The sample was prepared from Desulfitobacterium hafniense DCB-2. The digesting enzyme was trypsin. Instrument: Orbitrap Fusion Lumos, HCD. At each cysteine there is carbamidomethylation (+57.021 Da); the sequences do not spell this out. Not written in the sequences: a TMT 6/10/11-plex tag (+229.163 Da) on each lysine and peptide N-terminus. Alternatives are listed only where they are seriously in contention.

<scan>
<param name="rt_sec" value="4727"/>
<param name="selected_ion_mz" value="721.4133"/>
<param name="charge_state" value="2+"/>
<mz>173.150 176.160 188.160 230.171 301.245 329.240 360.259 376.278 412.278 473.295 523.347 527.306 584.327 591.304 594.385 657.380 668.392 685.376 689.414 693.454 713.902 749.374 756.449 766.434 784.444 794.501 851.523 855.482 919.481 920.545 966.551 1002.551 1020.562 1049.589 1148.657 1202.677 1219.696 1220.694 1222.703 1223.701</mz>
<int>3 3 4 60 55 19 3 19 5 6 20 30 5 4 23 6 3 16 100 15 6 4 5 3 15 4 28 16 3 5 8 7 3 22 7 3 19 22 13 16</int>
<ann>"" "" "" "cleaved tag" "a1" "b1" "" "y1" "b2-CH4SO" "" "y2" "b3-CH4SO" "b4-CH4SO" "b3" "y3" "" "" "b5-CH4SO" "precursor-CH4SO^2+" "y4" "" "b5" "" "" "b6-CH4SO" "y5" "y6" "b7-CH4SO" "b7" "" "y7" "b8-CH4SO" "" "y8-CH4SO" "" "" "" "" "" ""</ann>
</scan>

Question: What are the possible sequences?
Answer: VM(+15.99)DGTVAFK
Conf.: 0.99
Alternatives: n/a

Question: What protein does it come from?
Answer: ATP synthase subunit delta (atpH, B8FZ37), residues 159 to 167.

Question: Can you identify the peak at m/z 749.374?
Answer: The peak at m/z 749.374 is the ion b5, which here means the first 5 residues (VMDGT), charge 1+.

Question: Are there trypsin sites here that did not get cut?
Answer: There are none.